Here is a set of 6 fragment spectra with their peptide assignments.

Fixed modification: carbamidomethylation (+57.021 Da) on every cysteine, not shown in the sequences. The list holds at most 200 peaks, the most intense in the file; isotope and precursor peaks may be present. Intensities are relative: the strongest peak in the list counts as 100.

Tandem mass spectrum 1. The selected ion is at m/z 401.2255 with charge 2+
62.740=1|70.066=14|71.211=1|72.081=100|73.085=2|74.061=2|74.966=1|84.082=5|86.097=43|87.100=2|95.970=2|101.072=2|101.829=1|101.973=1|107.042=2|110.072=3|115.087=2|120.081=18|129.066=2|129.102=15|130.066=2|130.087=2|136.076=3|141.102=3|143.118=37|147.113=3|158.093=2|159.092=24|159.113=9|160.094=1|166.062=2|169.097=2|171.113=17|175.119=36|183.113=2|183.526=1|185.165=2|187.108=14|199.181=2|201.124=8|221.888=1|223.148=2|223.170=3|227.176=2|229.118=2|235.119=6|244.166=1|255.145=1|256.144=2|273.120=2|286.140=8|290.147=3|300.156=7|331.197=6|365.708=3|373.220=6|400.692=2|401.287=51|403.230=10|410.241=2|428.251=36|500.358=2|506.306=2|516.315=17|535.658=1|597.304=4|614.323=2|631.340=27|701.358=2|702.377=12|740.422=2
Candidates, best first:
- VADIIDR (confidence 99%)
Molecular formula: C34H60N10O12 | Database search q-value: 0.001 | Stretches of unproven order: none
Annotated peaks: 72.08 is imm V | 86.10 is imm L/I | 143.12 is a2 | 175.12 is y1 | 631.34 is y5 | 516.32 is y4 | 171.11 is b2 | 702.38 is y6 | 403.23 is y3 | 201.12 is DI-CO internal | 286.14 is b3 | 300.16 is ADI internal | 290.15 is y2 | 73.09 is imm V isotope | 229.12 is DI internal | 273.12 is y2-NH3 | 158.09 is y1-NH3 | 227.18 is II internal | 87.10 is imm L/I isotope | 199.18 is II-CO internal

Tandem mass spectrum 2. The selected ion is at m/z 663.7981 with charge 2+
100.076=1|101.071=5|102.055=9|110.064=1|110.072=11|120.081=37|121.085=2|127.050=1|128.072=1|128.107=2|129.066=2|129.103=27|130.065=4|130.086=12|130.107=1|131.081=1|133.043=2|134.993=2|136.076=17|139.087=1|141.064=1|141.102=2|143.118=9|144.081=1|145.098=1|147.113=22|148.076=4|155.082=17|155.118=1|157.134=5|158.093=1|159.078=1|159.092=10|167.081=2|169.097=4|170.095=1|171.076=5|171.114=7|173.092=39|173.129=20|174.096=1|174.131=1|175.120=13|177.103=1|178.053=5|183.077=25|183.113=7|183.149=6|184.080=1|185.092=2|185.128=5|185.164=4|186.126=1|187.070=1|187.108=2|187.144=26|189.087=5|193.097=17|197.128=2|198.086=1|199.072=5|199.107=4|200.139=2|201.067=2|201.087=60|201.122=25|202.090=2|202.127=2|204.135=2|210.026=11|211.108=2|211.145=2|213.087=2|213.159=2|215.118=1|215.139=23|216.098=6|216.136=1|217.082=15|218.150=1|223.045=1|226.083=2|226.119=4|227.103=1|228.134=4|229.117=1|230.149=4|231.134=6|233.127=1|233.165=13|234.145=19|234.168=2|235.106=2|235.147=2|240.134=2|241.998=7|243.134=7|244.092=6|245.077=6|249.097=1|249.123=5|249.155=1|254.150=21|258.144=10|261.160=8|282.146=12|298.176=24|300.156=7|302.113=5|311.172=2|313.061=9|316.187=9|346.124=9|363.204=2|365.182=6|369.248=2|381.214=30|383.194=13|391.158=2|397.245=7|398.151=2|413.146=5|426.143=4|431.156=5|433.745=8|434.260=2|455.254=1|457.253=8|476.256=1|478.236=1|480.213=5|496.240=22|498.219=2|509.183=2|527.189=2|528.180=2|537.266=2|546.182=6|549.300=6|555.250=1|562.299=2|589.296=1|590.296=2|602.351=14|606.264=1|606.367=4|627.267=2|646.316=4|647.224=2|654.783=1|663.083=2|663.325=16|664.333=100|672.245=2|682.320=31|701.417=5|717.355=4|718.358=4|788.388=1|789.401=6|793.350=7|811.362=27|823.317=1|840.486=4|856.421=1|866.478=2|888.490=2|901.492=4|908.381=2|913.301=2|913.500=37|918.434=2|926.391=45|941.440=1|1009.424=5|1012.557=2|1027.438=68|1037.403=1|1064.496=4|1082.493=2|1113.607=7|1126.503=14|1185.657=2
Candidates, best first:
- EAVTDEWDFSK (confidence 99%)
Molecular formula: C59H83N13O22 | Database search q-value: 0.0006 | Stretches of unproven order: E1-A2
Annotated peaks: 1027.44 is y8 | 201.09 is b2 | 926.39 is y7 | 173.09 is a2 | 120.08 is imm F | 682.32 is y5 | 381.21 is y3 | 811.36 is y6 | 129.10 is y1-H2O | 183.08 is b2-H2O | 201.12 is VT internal | 496.24 is y4 | 147.11 is y1 | 173.13 is VT-CO internal | 234.15 is y2 | 217.08 is TD internal | 1126.50 is y9 | 383.19 is b4-H2O | 130.09 is y1-NH3 | 282.15 is b3-H2O | 159.09 is imm W | 102.06 is a1 | 143.12 is AV-CO internal | 346.12 is TDE internal | 171.11 is AV internal | 300.16 is b3 | 793.35 is y6-H2O | 183.11 is VT-H2O internal | 245.08 is DE internal | 546.18 is DEWD internal | 431.16 is DEW internal | 199.07 is TD-H2O internal | 189.09 is TD-CO internal | 302.11 is WD internal | 413.15 is DEW-H2O internal | 1009.42 is y8-H2O | 202.09 is b2 isotope | 235.15 is y2 isotope | 202.13 is VT internal isotope | 498.22 is b5-H2O | 121.09 is imm F isotope | 235.11 is FS internal | 627.27 is b6-H2O | 363.20 is y3-H2O | 908.38 is y7-H2O | 216.14 is y2-H2O | 174.10 is a2 isotope | 174.13 is VT-CO internal isotope | 184.08 is b2-H2O isotope | 130.11 is y1-H2O isotope

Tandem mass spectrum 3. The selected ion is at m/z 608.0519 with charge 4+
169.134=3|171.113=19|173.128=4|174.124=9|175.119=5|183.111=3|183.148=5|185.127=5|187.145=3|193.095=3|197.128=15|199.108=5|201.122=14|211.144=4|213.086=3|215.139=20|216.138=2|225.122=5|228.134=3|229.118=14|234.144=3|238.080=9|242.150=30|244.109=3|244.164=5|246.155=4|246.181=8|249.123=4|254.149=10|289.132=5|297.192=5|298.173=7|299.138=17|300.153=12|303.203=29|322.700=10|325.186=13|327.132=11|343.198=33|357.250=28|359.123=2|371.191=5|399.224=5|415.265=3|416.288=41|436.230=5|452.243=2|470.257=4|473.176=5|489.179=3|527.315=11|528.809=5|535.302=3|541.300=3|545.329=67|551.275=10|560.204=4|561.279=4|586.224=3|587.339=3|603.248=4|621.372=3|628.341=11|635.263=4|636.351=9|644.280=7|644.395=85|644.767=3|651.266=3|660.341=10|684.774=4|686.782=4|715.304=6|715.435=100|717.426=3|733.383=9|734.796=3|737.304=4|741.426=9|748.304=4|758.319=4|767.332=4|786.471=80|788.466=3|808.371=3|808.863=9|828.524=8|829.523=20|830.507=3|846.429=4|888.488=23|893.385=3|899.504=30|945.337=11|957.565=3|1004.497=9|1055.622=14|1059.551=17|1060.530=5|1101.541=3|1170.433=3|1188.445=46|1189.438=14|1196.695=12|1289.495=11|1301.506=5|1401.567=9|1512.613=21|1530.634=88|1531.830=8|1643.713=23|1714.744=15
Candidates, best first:
- AGLTPDGHNHGDDWGLAAVELGVK (confidence 99%)
Molecular formula: C106H161N31O35 | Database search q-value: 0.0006 | Protein match: 6,7-dimethyl-8-ribityllumazine synthase (BJF96_g2297, A0A2J8DMF5) | Organism: Verticillium dahliae | Stretches of unproven order: A1-L3, P5-D13, V23-K24
Annotated peaks: 715.44 is y7 | 1530.63 is b15 | 644.40 is y6 | 786.47 is y8 | 545.33 is y5 | 416.29 is y4 | 343.20 is b4 | 242.15 is b3 | 303.20 is y3 | 1643.71 is b16 | 1512.61 is b15-H2O | 215.14 is LT internal | 171.11 is GL internal | 1714.74 is b17 | 197.13 is LT-H2O internal | 201.12 is VE-CO internal | 229.12 is VE internal | 325.19 is b4-H2O | 300.15 is AVE internal | 527.32 is y5-H2O | 322.70 is y6++ | 246.18 is y2 | 644.28 is b13++ | 199.11 is TP internal | 399.22 is VELG internal | 371.19 is AAVE internal | 185.13 is LA internal | 737.30 is b14++ | 635.26 is b13-H2O++ | 244.11 is WG internal | 893.39 is b18++ | 187.15 is LT-CO internal | 213.09 is PD internal

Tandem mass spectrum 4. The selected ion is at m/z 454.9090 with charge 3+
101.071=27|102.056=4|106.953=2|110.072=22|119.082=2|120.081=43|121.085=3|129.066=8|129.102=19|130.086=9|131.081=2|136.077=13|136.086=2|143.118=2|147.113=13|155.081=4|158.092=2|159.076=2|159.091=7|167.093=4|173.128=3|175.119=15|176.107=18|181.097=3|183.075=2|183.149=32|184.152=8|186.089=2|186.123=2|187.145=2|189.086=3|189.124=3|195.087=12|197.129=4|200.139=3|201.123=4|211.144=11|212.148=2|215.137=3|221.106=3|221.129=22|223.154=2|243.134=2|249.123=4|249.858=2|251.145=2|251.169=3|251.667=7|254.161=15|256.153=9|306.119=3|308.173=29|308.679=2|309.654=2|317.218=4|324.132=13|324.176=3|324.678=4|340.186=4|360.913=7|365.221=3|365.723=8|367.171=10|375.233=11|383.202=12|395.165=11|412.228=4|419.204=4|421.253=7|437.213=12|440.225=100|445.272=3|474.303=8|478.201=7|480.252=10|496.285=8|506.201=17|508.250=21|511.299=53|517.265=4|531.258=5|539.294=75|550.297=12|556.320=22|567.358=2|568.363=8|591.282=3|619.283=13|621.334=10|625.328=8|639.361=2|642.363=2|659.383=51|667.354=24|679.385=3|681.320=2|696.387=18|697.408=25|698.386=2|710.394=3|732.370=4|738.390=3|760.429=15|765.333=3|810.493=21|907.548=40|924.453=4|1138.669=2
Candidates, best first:
- RPEGVQAEGHLLG (confidence 99%)
Molecular formula: C58H95N19O19 | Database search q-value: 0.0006 | Stretches of unproven order: R1-P2, L12-G13
Annotated peaks: 440.23 is b4 | 539.29 is b5 | 511.30 is a5 | 308.17 is GHL internal | 101.07 is imm Q | 667.35 is b6 | 110.07 is imm H | 254.16 is b2 | 324.13 is EGH internal | 437.21 is EGHL internal | 383.20 is b3 | 395.17 is AEGH internal | 625.33 is y6 | 496.29 is y5 | 421.25 is y4-H2O | 531.26 is b10++ | 102.06 is imm E | 924.45 is b9 | 412.23 is a4 | 710.39 is a7 | 306.12 is EGH-H2O internal | 738.39 is b7 | 189.12 is y2 | 639.36 is a6

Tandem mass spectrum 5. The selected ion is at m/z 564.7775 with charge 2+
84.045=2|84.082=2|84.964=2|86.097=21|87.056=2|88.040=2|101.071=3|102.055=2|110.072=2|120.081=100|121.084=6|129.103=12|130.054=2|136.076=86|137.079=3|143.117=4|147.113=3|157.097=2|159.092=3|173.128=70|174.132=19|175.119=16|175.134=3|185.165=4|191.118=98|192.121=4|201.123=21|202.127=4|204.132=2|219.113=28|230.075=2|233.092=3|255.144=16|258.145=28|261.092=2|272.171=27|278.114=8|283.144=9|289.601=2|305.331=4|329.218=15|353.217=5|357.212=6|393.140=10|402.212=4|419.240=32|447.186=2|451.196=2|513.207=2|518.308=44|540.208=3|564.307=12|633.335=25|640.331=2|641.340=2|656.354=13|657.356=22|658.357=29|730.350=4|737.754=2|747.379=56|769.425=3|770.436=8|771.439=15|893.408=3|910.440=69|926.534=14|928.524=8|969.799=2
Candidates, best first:
- AFYNDVFPR (confidence 99%)
Molecular formula: C54H73N13O14 | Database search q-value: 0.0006 | Protein match: Ornithine aminotransferase (BJF96_g1823, A0A2J8F4Y4) | Organism: Verticillium dahliae | Stretches of unproven order: A1-F2
Annotated peaks: 120.08 is imm F | 191.12 is a2 | 136.08 is imm Y | 910.44 is y7 | 747.38 is y6 | 518.31 is y4 | 419.24 is y3 | 219.11 is b2 | 272.17 is y2 | 633.34 is y5 | 255.14 is y2-NH3 | 175.12 is y1 | 393.14 is YND internal | 278.11 is YN internal | 121.08 is imm F isotope | 730.35 is y6-NH3 | 402.21 is y3-NH3 | 192.12 is a2 isotope | 137.08 is imm Y isotope | 893.41 is y7-NH3 | 540.21 is FYND internal | 230.08 is ND internal | 87.06 is imm N | 88.04 is imm D

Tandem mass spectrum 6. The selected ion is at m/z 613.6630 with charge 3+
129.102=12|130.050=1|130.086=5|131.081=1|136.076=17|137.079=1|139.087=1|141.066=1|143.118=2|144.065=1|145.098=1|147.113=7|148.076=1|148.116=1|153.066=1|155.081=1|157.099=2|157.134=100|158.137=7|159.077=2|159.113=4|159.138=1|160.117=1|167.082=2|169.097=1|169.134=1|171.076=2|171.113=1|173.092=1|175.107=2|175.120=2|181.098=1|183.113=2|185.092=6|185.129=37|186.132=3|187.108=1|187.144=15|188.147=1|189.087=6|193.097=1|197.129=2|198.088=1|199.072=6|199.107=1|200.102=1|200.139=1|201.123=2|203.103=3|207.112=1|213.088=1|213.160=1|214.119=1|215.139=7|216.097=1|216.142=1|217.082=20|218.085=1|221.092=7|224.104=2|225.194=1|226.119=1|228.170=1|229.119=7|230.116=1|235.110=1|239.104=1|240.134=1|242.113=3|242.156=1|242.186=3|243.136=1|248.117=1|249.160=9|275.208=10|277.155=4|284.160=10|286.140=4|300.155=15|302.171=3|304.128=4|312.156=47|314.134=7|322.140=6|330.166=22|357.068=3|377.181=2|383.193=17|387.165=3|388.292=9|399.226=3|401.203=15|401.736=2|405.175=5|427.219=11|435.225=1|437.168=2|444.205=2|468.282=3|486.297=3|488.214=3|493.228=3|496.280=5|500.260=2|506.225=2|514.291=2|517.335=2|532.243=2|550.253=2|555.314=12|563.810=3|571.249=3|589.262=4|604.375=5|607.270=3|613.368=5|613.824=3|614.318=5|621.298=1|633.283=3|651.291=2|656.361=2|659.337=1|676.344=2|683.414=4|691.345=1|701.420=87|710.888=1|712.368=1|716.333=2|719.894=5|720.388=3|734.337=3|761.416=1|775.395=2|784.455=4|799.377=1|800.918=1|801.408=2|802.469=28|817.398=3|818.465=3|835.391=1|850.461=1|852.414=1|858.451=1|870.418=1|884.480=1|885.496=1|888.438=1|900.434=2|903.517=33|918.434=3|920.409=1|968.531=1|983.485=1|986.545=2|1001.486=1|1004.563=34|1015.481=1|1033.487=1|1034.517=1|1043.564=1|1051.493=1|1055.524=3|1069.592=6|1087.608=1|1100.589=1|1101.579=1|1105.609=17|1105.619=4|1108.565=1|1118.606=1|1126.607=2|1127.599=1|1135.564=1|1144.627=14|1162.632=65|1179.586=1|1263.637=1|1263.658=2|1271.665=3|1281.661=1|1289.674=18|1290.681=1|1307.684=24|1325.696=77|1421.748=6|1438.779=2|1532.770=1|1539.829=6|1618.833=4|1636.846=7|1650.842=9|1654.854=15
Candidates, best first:
- ALDTIYGTTTTPSELKK (confidence 99%)
Molecular formula: C81H135N19O29 | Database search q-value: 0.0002 | Stretches of unproven order: P12-S13
Annotated peaks: 157.13 is a2 | 701.42 is y6 | 1325.70 is y12 | 1162.63 is y11 | 312.16 is LDT-H2O internal | 185.13 is b2 | 1004.56 is y9 | 903.52 is y8 | 802.47 is y7 | 1307.68 is y12-H2O | 330.17 is LDT internal | 217.08 is DT internal | 136.08 is imm Y | 1105.61 is y10 | 383.19 is b4-H2O | 187.14 is TI-CO internal | 300.16 is b3 | 401.20 is b4 | 1654.85 is y15 | 1144.63 is y11-H2O | 555.31 is PSELK internal | 129.10 is y1-H2O | 427.22 is PSEL internal | 275.21 is y2 | 388.29 is y3 | 249.16 is IY-CO internal | 147.11 is y1 | 221.09 is YG internal | 229.12 is LD internal | 158.14 is a2 isotope | 314.13 is PSE internal | 1636.85 is y15-H2O | 215.14 is TI internal | 185.09 is PS internal | 1539.83 is y14 | 189.09 is DT-CO internal | 322.14 is YGT internal | 1421.75 is y13-NH3 | 199.07 is DT-H2O internal | 130.09 is y1-NH3 | 719.89 is y13++ | 496.28 is b5-H2O | 784.46 is y7-H2O | 286.14 is TPS internal | 277.16 is IY internal | 304.13 is YGT-H2O internal | 683.41 is y6-H2O | 186.13 is b2 isotope | 203.10 is TT internal | 242.19 is LK internal | 493.23 is DTIY internal | 401.74 is y7++ | 197.13 is TI-H2O internal | 517.34 is y4 | 514.29 is b5 | 201.12 is LD-CO internal | 167.08 is PS-H2O internal | 175.11 is TT-CO internal | 1438.78 is y13 | 159.08 is GT internal | 986.55 is y9-H2O | 435.23 is TIYG internal | 659.34 is b6-H2O | 218.09 is DT internal isotope | 761.42 is y14-H2O++ | 710.89 is y13-H2O++ | 193.10 is YG-CO internal | 188.15 is TI-CO internal isotope | 1087.61 is y10-H2O | 137.08 is imm Y isotope | 885.50 is y8-H2O | 181.10 is TP-H2O internal | 131.08 is GT-CO internal | 171.11 is TP-CO internal | 884.48 is y16++ | 243.14 is EL internal | 199.11 is TP internal | 141.07 is GT-H2O internal | 216.14 is TI internal isotope | 148.12 is y1 isotope

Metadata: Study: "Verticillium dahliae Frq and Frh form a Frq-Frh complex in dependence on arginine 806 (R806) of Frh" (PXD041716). The sample originates from Verticillium dahliae JR2. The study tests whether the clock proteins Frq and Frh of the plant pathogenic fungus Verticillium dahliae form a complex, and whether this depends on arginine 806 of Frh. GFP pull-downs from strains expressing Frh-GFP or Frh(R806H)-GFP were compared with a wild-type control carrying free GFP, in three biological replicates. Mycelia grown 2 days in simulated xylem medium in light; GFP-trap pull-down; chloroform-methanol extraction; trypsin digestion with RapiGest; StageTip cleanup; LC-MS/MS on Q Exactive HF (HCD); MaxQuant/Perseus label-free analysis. Digestion was done with trypsin. Acquisition instrument: Q Exactive HF. Fragment m/z values are singly charged equivalents where a charge could be assigned, and as recorded otherwise.